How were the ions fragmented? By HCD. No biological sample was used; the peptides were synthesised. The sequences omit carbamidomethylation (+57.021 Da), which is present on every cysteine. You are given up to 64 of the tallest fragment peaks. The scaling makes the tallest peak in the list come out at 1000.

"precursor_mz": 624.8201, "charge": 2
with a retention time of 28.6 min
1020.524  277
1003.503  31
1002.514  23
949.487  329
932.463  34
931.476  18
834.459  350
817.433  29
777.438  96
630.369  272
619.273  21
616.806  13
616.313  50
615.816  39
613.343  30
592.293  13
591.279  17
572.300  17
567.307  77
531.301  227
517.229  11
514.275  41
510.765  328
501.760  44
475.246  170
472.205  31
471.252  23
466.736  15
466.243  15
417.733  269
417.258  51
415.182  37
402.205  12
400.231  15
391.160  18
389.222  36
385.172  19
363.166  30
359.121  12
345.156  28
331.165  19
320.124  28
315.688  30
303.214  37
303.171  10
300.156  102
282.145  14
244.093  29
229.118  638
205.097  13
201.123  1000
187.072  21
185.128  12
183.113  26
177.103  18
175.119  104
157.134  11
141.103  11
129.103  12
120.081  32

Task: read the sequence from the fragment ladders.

Precursor at m/z 624.8201 and 2+, hence neutral mass 1247.626 Da.

Stepping through the y ions from the C-terminus, beginning from water plus a proton (19.018):
y1 175.119: +156.101 = R
y2 303.214: +128.095 = K
y3 417.258: +114.044 = N
y4 531.301: +114.043 = N
y5 630.369: +99.068 = V
y6 777.438: +147.069 = F
y7 834.459: +57.021 = G
y8 949.487: +115.028 = D
y9 1020.524: +71.037 = A
Mass difference, last y ion to MH+: 228.11 = maybe D + L/I, or E + V, or M + P; order not shown

Reading from the N-terminal end, the b series starts at a proton (1.007):
b2 229.118: +228.111 = maybe D + L/I, or E + V, or M + P; order not shown
b3 300.156: +71.038 = A
b4 415.182: +115.026 = D
b5 472.205: +57.023 = G
b6 619.273: +147.068 = F

That gives (228.111 Da)ADGFVNNKR; these steps do not settle the rest.

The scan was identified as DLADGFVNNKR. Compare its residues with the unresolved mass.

228.111: DL, 228.111 by calculation
Peptide mass: 1247.626 Da (calculated).

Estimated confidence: 99%
Explained peaks:
- y1, 175.119
- y2, 303.214
- y3, 417.258
- y4, 531.301
- y5, 630.369
- y5++, 315.688
- y6, 777.438
- y6++, 389.222
- y7, 834.459
- y7++, 417.733
- y8, 949.487
- y8++, 475.246
- y9, 1020.524
- y9++, 510.765
- y10++, 567.307
- b2, 229.118
- b3, 300.156
- b4, 415.182
- b5, 472.205
- b6, 619.273
- y3-NH3, 400.231
- y4-NH3, 514.275
- y5-NH3, 613.343
- y7-NH3, 817.433
- y8-H2O, 931.476
- y8-NH3, 932.463
- y8-H2O++, 466.243
- y8-NH3++, 466.736
- y9-H2O, 1002.514
- y9-NH3, 1003.503
- y9-H2O++, 501.760
- b3-H2O, 282.145
- a2, 201.123
- a6, 591.279
- prec-H2O++, 615.816
- prec-NH3++, 616.313
- int LA-CO, 157.134
- int GF-CO, 177.103
- int LA, 185.128
- int AD, 187.072
- int GF, 205.097
- int ADG, 244.093
- int DGF, 320.124
- int ADGF, 391.160
- imm(F), 120.081